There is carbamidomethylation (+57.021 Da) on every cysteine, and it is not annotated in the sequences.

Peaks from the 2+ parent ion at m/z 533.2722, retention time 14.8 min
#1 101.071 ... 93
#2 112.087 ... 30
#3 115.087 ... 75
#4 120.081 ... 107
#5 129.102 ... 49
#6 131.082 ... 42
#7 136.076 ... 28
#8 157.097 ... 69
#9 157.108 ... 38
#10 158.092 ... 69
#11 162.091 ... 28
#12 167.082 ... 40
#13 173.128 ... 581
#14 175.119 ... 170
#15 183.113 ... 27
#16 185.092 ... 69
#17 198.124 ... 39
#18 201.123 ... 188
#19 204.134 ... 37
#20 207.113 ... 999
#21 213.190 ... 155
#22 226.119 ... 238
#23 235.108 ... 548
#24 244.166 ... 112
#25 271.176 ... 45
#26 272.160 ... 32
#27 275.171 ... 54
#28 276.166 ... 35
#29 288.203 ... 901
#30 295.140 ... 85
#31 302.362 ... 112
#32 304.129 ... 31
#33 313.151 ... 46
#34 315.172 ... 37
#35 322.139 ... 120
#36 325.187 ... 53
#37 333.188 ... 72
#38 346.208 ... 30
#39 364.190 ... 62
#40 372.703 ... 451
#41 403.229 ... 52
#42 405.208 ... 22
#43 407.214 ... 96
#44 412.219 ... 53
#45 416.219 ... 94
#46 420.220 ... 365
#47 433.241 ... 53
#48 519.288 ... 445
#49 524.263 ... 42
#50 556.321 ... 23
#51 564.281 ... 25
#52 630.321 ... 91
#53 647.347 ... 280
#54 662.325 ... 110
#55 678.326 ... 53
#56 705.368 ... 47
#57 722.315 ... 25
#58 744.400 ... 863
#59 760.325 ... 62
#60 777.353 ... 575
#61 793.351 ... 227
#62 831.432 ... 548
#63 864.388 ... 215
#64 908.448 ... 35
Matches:
1) SFSPQVSGTR, probability 0.99
Precursor error: +4.5 ppm
Intensity explained: 61%
Backbone bonds with an ion: 8 of 9
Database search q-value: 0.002
Annotation:
* 101.07 = Q immonium
* 112.09 = R-NH3 immonium
* 120.08 = F immonium
* 157.10 = internal SP-CO
* 157.11 = y1-H2O
* 158.09 = y1-NH3
* 167.08 = internal SP-H2O
* 175.12 = y1
* 185.09 = internal SP
* 198.12 = internal PQ-CO
* 207.11 = a2
* 226.12 = internal PQ
* 235.11 = b2
* 276.17 = y2
* 295.14 = internal SPQ-H2O
* 304.13 = b3-H2O
* 313.15 = internal SPQ
* 322.14 = b3
* 325.19 = internal PQV
* 333.19 = y3
* 364.19 = y7-NH3^2
* 372.70 = y7^2
* 407.21 = y8-H2O^2
* 412.22 = internal SPQV
* 416.22 = y8^2
* 420.22 = y4
* 519.29 = y5
* 524.26 = precursor-H2O^2
* 630.32 = y6-NH3
* 647.35 = y6
* 744.40 = y7
* 831.43 = y8
Apparently also in the isolation window: SLADNMSAAGK/2 at m/z 532.76, with b2 201.12, y2 204.13, b3 272.16, y3 275.17, y4 346.21, y5 433.24, y6 564.28, y7 678.33, y8 793.35, y9 864.39

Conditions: Material from Legionella pneumophila was analysed. Protease used: trypsin. Acquisition: HCD on Q Exactive.